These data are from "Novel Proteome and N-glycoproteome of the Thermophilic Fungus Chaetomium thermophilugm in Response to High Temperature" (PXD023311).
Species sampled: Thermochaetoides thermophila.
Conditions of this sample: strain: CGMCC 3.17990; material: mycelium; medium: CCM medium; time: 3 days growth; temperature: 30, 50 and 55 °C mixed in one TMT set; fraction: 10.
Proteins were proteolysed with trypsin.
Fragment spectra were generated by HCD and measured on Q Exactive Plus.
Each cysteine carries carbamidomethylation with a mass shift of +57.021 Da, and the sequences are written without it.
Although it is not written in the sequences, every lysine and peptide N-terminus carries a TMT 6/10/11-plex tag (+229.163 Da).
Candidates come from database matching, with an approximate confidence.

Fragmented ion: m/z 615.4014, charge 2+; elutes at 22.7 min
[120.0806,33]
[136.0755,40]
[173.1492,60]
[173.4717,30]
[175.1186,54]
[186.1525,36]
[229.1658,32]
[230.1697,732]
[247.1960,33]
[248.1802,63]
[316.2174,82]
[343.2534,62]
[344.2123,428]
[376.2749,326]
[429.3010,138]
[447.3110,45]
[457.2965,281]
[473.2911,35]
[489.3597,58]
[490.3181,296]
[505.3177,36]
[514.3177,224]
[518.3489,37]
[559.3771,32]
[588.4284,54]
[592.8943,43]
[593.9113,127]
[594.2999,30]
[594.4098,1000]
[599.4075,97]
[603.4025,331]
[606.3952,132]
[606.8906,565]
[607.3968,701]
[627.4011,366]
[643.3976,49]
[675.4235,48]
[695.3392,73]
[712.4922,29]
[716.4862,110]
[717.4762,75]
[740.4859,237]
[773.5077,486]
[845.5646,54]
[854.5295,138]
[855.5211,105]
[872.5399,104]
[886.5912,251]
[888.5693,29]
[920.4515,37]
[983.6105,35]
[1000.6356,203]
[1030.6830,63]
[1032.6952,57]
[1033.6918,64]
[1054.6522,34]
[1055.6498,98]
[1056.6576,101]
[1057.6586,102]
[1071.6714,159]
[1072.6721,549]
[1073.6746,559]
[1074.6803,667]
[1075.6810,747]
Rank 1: NLGLLNK, 50%; or NLGILNK, 50%
I/L variants: identical fragment masses.
Neutral mass: 1228.788 Da
Interpreted peaks (best match): 230.1697 whole tag, 316.2174 a1, 344.2123 b1, 376.2749 y1, 429.3010 a2, 457.2965 b2, 473.2911 y2-NH3, 490.3181 y2, 514.3177 b3, 599.4075 a4, 603.4025 y3, 606.3952 prec-H2O²⁺, 606.8906 prec-NH3²⁺, 607.3968 prec-NH3²⁺+i, 627.4011 b4, 712.4922 a5, 716.4862 y4, 740.4859 b5, 773.5077 y5, 854.5295 b6, 886.5912 y6